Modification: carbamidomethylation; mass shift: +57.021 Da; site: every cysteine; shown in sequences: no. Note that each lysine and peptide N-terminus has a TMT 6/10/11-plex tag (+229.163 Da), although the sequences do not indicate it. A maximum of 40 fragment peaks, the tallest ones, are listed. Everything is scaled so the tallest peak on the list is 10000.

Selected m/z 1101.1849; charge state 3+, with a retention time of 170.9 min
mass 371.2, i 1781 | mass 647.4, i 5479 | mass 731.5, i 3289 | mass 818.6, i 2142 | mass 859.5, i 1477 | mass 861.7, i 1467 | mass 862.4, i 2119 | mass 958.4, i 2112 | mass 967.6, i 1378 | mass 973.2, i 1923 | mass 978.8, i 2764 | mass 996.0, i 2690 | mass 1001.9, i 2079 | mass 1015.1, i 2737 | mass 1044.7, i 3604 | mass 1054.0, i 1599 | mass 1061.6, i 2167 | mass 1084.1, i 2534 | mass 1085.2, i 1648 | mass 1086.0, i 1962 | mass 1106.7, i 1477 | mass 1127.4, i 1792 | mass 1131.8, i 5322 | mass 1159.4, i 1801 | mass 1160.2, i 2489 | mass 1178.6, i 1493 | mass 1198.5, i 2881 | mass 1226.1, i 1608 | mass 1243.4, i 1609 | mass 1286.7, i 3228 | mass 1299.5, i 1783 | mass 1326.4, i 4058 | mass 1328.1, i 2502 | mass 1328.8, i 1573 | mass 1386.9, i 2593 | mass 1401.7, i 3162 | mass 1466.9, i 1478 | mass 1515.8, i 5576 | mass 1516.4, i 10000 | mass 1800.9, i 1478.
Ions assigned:
- 371.2: y(3)
- 647.4: y(5)
- 861.7: y(7)
- 958.4: y(15) 2+
- 1001.9: y(16) 2+
- 1086.0: y(18) 2+
- 731.5: b(5)
- 818.6: b(6)
- 1044.7: b(8)
- 1131.8: b(9)
- 1386.9: b(12)
- 1328.1: b(22) 2+
- 1401.7: b(23) 2+
- 1515.8: b(25) 2+
- 1800.9: y(14)-H2O
Candidates, best first:
  AFLGLSPESPASPMDDCCLYDVFEVPR (90%)
Modified residues: only the fixed ones; Precursor mass error: -0.5 ppm; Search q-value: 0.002; Source protein: UBR-type domain-containing protein (PAPYR_8638, A0ABQ8UDN7); Species: Paratrimastix pyriformis

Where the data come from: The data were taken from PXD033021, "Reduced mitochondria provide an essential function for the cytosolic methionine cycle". The sample analysed here came from Paratrimastix pyriformis. Proteolytic enzyme: trypsin. Fragment spectra were generated by CID and measured on Orbitrap Fusion. Fragment m/z values are accurate only to about 0.5.